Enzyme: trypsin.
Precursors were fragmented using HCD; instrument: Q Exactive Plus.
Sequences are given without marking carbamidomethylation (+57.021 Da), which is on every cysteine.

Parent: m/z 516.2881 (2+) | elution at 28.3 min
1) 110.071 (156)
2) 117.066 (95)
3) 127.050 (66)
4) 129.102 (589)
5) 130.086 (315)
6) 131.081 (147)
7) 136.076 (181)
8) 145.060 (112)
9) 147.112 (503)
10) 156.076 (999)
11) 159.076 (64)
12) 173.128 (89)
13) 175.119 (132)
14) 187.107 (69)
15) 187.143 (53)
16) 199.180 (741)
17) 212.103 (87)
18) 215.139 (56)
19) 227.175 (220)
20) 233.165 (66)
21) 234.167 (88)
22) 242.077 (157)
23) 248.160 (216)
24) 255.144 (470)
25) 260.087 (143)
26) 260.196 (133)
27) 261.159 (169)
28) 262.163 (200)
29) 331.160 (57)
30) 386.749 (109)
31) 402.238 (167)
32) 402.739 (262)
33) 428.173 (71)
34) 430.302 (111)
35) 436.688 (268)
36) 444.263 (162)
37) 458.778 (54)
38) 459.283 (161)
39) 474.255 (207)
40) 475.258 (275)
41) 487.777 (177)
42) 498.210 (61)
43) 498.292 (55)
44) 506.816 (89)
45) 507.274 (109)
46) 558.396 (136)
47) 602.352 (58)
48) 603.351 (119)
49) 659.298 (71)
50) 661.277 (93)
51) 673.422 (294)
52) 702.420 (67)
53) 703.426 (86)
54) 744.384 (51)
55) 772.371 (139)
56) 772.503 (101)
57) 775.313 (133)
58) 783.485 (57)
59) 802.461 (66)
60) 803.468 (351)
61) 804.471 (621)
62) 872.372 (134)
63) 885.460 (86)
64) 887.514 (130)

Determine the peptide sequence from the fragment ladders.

Precursor m/z = 516.2881, charge = 2+, neutral mass = 1030.562 Da.

y ladder, starting at 19.018 for water plus a proton, read from the C-terminus:
y1 147.112: +128.094 = K
y2 260.196: +113.084 = L/I
y4 430.302: +170.106 = perhaps A + V, or G + L/I (order unknown)
y5 558.396: +128.094 = K
y6 673.422: +115.026 = D
y8 887.514: +214.092 = perhaps D + V (order unknown)
Step from the last y ion to MH+: 144.05 = perhaps G + S (order unknown)

Take a proton (1.007) as the start and read the b series from the N-terminus:
b2 145.060: +144.053 = perhaps G + S (order unknown)
b3 260.087: +115.027 = D
b? 659.298: +399.211 = a gap, not read here
b? 885.460: +226.162 = a mass that would fit L/I + L/I
Last b ion to whole peptide (MH+, less water): 128.10 = K

The complement of y 673.422 lies 99.07 from b 260.087: V
The complement of y 430.302 lies 57.02 from b 659.298: G
The complement of y 260.196 lies 113.08 from b 659.298: L/I

Combined: <144.053>DVDKGLLK. These steps give only the mass of each gap. Leu and Ile weigh the same, so both are written L.

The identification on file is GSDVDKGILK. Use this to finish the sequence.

144.053 = GS (calculated 144.053)
Its calculated mass is 1030.566 Da, and the precursor gives 1030.562.

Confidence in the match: 99%
Identified fragments:
- y1, 147.112
- y2, 260.196
- y4, 430.302
- y5, 558.396
- y6, 673.422
- y7^2, 386.749
- y8, 887.514
- y8^2, 444.263
- y9^2, 487.777
- b2, 145.060
- b3, 260.087
- b7, 659.298
- b9, 885.460
- y1-H2O, 129.102
- y1-NH3, 130.086
- b2-H2O, 127.050
- b3-H2O, 242.077
- a2, 117.066